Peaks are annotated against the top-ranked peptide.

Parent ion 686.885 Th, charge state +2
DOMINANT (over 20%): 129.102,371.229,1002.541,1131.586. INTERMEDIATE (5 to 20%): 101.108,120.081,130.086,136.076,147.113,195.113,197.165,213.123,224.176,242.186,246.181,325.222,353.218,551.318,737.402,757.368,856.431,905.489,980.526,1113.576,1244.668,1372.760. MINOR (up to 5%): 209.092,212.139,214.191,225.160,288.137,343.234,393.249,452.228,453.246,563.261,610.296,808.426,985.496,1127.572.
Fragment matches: a1 = 101.108 | imm F = 120.081 | y1-H2O = 129.102 | y1-NH3 = 130.086 | y1 = 147.113 | internal-PP = 195.113 | a2 = 214.191 | b2-H2O = 224.176 | b2-NH3 = 225.160 | b2 = 242.186 | y2 = 246.181 | a3 = 343.234 | b3-H2O = 353.218 | b3 = 371.229 | y3 = 393.249 | internal-PPAW = 452.228 | y8++ = 453.246 | y5 = 551.318 | internal-PPAWSA = 610.296 | y6 = 737.402 | y7 = 808.426 | y8 = 905.489 | b9 = 980.526 | y9 = 1002.541 | y10-H2O = 1113.576 | y10 = 1131.586 | y11 = 1244.668 | precursor = 1372.760
Top hit: KIEPPAWSAFVK
Estimated confidence: 99%
Elemental formula: C67H101N15O16 | Intensity explained: 84% | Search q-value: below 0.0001 | From protein: Small ribosomal subunit protein eS19 (rps19e, A0A060HNG4) | Residues: 25-36 | Taxon: Nitrososphaera viennensis | Residues whose order the peaks leave open: S8-A9

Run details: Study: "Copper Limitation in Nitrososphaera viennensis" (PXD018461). The analysed material came from Nitrososphaera viennensis EN76. Experimental condition: strain: EN76; material: cells; treatment: copper limitation (TETA chelator); time: 13 days; extract: TRIzol protein extract. Proteolysis was carried out with trypsin. The spectra were recorded on Q Exactive Plus. Peaks come from MaxQuant's processed lists, in which most multiply charged fragments are given as 1+.